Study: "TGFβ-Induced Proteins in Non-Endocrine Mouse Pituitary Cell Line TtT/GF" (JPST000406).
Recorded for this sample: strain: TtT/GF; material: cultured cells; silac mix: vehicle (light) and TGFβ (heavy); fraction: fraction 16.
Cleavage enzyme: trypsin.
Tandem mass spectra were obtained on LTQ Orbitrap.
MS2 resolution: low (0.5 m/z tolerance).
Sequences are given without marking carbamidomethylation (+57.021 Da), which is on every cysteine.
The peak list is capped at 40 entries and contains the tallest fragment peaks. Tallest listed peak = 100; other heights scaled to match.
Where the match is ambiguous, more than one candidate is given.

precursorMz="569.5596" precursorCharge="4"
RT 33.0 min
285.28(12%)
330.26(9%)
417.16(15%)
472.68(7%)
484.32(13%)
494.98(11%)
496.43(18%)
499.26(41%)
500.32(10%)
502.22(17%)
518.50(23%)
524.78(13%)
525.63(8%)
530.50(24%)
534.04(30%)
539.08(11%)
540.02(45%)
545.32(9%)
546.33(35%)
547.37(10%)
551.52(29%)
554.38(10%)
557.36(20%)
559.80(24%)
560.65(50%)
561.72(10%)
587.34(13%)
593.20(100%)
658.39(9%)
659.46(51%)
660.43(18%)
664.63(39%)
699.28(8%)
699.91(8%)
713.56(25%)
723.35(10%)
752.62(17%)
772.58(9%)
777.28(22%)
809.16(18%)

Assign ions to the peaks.
330.26 y5(2+); 417.16 y3; 494.98 b8(2+); 499.26 b4; 500.32 b4 isotope; 540.02 b14(3+); 546.33 y4; 547.37 y4 isotope; 593.20 y15(3+); 659.46 y5; 660.43 y5 isotope; 664.63 y17(3+); 723.35 b6; 752.62 b13(2+); 772.58 y6; 777.28 y13(2+); 809.16 b14(2+)

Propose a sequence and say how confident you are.
1. HFVDSHHQK(+6.02)PVNAIIEHVR(+6.02) (99%)

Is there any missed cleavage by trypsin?
No, none.

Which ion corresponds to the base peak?
m/z 593.20 is due to y15(3+), that is, the last 15 residues (SHHQKPVNAIIEHVR), charge 3+.

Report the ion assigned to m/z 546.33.
m/z 546.33 is y4: the last 4 residues (EHVR), charge 1+.